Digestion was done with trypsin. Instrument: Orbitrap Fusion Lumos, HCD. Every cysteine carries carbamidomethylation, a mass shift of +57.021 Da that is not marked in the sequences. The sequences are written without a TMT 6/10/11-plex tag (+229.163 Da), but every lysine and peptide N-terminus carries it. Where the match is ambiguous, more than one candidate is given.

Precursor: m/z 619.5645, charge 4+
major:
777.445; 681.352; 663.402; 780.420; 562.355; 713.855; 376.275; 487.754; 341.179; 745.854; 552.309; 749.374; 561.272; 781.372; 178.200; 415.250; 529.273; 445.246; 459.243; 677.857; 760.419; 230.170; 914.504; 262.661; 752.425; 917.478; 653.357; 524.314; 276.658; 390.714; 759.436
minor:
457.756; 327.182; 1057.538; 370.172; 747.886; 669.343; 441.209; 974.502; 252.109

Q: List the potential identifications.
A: GQHEVHGM[Oxidation]PSANAHNTWK (almost certain)

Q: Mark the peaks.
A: 230.170 tag ion | 252.109 internal HN | 276.658 b3²⁺ | 341.179 b4²⁺ | 370.172 internal PSAN | 376.275 y1 | 390.714 b5²⁺ | 415.250 b2 | 441.209 internal PSANA | 457.756 y5²⁺ | 459.243 b6²⁺ | 487.754 b7²⁺ | 524.314 a3 | 552.309 b3 | 561.272 b8²⁺ | 562.355 y2 | 653.357 a4 | 663.402 y3 | 669.343 y10-NH3²⁺ | 677.857 y10²⁺ | 681.352 b4 | 745.854 b12²⁺ | 752.425 a5 | 759.436 y4-H2O | 760.419 y4-NH3 | 777.445 y4 | 780.420 b5 | 781.372 b13²⁺ | 914.504 y5 | 917.478 b6 | 974.502 b7 | 1057.538 b8-CH4SO

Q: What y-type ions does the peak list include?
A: y1, y2, y3, y4, y5 and y10.